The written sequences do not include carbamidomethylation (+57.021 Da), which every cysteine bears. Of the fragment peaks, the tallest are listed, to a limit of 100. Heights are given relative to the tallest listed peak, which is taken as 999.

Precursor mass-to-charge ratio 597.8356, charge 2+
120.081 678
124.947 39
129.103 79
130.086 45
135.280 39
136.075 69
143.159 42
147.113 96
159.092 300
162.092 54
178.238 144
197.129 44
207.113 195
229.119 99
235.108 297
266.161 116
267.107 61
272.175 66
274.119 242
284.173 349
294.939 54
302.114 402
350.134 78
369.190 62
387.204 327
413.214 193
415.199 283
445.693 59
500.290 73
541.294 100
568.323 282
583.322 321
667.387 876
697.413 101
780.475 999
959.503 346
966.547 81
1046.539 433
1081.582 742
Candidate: IN[Deamidated]WIVNAVHK
P(correct): 99%
Lower-ranked matches: none found
Elemental formula: C56H87N15O14 | Calculated mass: 1193.6557 Da | Matched intensity: 61% | Backbone bonds with an ion: 7 of 9 | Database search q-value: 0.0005
Identified fragments:
780.475,y7
667.387,y6
1081.582,y9
302.114,int(N[Deamidated]W)
284.173,y2
387.204,a3
159.092,Imm-W
415.199,b3
568.323,y5
274.119,int(N[Deamidated]W-CO)
266.161,y2-H2O
541.294,y9++
229.119,b2
147.113,y1
966.547,y8
129.103,y1-H2O
130.086,y1-NH3

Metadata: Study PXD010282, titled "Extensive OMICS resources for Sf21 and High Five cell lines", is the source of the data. The study covers Spodoptera frugiperda and Trichoplusia ni. The sample: strain: High Five; material: cells; extract: tryptic peptides, high pH reversed-phase prefractionated; method: MaxQuant Andromeda peak list, HCD FTMS. The protease used was trypsin. Note that fragments of known charge are reported as if singly charged.